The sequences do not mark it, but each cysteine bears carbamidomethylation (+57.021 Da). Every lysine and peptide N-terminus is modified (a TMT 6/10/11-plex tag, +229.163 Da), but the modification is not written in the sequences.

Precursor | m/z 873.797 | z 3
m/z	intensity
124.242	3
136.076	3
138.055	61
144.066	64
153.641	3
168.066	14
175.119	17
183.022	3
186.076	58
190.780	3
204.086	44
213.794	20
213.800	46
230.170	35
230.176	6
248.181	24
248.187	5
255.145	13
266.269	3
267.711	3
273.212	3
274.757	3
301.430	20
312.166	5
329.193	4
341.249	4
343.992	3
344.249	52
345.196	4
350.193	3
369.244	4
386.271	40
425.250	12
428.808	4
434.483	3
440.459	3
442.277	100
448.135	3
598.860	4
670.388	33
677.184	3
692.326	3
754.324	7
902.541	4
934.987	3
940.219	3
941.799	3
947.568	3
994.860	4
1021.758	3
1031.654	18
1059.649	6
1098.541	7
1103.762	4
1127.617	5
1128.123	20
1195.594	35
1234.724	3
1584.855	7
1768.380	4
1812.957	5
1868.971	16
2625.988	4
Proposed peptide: unknown
Precursor neutral mass: 2618.369 Da

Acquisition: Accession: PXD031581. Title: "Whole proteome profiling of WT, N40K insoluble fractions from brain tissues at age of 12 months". The sample material stems from Mus musculus. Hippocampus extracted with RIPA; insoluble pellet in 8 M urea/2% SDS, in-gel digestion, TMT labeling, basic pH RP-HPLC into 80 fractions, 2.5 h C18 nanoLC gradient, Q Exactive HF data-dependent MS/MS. Sample conditions: run type: fraction series; material: hippocampus; time: 12 months of age; extract: RIPA-insoluble fraction (8 M urea, 2% SDS); tmt mix: wild type and N40K transgenic; fraction: 30. Digestion protease: trypsin. Which instrument and fragmentation? Q Exactive HF and HCD.